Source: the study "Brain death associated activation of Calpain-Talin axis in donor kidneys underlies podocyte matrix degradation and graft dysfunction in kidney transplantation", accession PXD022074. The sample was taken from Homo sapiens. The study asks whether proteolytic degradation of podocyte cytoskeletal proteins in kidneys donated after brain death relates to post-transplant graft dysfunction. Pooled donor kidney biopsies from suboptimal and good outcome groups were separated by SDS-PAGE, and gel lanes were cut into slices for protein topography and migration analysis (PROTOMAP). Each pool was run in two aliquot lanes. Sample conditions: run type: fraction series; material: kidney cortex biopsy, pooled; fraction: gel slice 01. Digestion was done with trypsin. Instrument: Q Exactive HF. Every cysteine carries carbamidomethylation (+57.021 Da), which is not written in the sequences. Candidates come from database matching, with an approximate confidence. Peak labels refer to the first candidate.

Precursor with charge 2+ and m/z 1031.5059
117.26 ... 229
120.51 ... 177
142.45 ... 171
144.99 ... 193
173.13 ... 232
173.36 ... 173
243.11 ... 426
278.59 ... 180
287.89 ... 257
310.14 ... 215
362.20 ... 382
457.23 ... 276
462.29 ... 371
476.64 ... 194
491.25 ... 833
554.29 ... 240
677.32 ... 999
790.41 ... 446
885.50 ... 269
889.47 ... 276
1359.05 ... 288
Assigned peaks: {"a2": 173.13, "int(NQ)": 243.11, "y3": 362.20, "y4": 491.25, "y5": 677.32, "y6": 790.41, "y7": 889.47}
Top hit: TVNQQCQNTVVLWENTK [fairly confident]
Modifications: only the fixed ones
Formula: C87H140N26O30S
Mass error: +1.1 ppm
Share of listed intensity explained: 53%
Bond coverage: 5 of 16
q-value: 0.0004
Protein's organism: Homo sapiens